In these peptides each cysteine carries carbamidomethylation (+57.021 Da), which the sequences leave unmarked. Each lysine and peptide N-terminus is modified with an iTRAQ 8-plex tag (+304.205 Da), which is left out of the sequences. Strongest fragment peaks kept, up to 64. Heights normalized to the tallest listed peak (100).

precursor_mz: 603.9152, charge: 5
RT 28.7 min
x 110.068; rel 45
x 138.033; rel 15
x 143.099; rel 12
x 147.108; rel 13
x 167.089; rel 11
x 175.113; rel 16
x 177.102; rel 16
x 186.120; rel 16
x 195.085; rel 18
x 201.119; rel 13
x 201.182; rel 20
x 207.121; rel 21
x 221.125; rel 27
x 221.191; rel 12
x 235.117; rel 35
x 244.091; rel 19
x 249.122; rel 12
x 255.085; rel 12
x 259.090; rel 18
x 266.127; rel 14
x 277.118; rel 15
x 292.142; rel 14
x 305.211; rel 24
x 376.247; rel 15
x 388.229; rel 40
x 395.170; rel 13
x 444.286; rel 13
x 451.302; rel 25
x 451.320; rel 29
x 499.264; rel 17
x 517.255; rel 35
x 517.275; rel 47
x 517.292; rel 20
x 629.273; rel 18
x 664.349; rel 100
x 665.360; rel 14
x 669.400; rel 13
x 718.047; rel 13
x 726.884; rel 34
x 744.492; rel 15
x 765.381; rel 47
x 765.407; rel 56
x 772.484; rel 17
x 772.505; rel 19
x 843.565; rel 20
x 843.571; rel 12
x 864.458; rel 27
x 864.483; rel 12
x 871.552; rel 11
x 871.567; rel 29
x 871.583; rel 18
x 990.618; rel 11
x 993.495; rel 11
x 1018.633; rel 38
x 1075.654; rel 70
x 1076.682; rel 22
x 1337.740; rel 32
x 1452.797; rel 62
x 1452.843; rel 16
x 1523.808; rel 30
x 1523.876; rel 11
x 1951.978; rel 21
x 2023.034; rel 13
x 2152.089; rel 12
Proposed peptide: RPLTVFGFDDAPHGHAEVTFENVR
Chance of being right: 0.99
Competing matches: n/a
Formula: C129[13C]7H203N38[15N]O39 | Monoisotopic mass: 3014.5306 Da | Precursor mass error: +3.0 ppm | Matched intensity: 59% | Taxon: Arachis hypogaea | Precursor neutral mass: 3014.540 Da | Stretches of unproven order: R1-T4, F8-D9, P12-H15, N22-R24
Identified fragments:
110.068,imm H
195.085,internal HG
235.117,internal PH
244.091,internal EN
249.122,internal TF
277.118,internal FE
292.142,internal PHG
305.211,tag ion
388.229,y3
395.170,internal GHAE
499.264,y4-H2O
517.275,y4
629.273,internal PHGHAE
664.349,y5
718.047,b17(3+)
726.884,b10(2+)
765.381,y6
772.505,b4
843.571,a5
864.458,y7
871.567,b5
993.495,y8
1018.633,b6
1075.654,b7
1337.740,b9
1452.797,b10
1523.808,b11
1951.978,b15
2023.034,b16
2152.089,b17

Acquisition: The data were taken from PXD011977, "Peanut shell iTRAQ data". Taxonomy: Arachis hypogaea. Experimental condition: run type: fraction series; material: shell; extract: high-pH reversed-phase peptide fraction; itraq channels: mixed treatment conditions. Proteins were cut into peptides with trypsin. Acquired on TripleTOF 5600.